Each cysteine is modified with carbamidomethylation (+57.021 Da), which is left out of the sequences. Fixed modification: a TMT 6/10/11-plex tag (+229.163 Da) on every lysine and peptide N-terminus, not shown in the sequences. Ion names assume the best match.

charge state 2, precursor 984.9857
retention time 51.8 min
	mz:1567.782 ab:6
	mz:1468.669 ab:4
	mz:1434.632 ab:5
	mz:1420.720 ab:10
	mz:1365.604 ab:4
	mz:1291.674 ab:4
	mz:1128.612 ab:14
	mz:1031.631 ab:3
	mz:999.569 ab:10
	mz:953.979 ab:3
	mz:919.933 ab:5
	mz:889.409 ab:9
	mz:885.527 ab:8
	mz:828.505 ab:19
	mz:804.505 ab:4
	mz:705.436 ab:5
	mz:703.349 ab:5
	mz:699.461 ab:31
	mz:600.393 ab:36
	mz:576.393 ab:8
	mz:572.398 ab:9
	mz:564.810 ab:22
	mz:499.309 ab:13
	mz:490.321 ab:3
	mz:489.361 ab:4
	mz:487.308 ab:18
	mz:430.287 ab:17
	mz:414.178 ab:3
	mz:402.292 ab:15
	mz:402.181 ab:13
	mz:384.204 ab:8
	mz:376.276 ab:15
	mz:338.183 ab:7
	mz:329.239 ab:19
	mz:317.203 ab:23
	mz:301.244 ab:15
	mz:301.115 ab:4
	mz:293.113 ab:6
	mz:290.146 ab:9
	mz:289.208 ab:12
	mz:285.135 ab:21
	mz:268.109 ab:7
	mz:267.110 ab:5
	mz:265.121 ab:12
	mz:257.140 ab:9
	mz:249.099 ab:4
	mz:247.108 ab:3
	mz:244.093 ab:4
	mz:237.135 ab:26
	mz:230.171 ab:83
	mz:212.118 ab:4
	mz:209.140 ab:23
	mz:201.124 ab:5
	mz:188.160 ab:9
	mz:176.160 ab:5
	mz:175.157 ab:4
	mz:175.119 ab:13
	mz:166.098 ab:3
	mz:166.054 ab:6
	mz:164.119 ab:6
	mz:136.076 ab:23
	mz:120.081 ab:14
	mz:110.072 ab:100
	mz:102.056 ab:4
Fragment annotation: 110.072 Imm-H | 230.171 whole tag | 600.393 b4 | 699.461 b5 | 237.135 HV internal | 136.076 Imm-Y | 209.140 HV-CO internal | 285.135 FH internal | 828.505 b6 | 329.239 b1 | 487.308 b3 | 430.287 b2 | 301.244 a1 | 402.292 a2 | 1128.612 b9 | 120.081 Imm-F | 402.181 y3 | 265.121 y2 | 1420.720 b11 | 999.569 b8 | 572.398 a4 | 257.140 FH-CO internal | 384.204 FHV internal | 885.527 b7 | 338.183 y3-CH4SO | 293.113 EY internal | 166.054 y1 | 1567.782 b12 | 201.124 y2-CH4SO | 301.115 EGN internal | 102.056 Imm-E | 244.093 NE internal | 1291.674 b10 | 414.178 EFH internal
Putative IDs:
- VTGLVEGNEYEFHVM(+15.99) (prob. 0.99)
PTMs: oxidation on M15
Molecular formula: C85[13C]4H134N19[15N]O28S
Theoretical neutral mass: 1967.9502 Da
Precursor error: +3.4 ppm
Cleavages seen: 14 of 14
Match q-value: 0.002
Source protein: Titin (Ttn, A2ASS6)
Position in protein: 30003-30017
Protein's organism: Mus musculus
Measured neutral mass: 1967.957 Da
Cleavage: one end was not made by the enzyme
Residues the ladder does not order: none

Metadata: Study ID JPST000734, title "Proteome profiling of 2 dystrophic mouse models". The material is from Mus musculus. Recorded for this sample: strain: C57BL/6 background; material: tibialis anterior muscle; health: mixed: healthy and Duchenne muscular dystrophy models; multiplexed genotypes: wild type, mdx, mdx52 (3 mice each); fraction: IEF fraction 33. For digestion, trypsin was used. MS instrument: Q Exactive | fragmentation: HCD.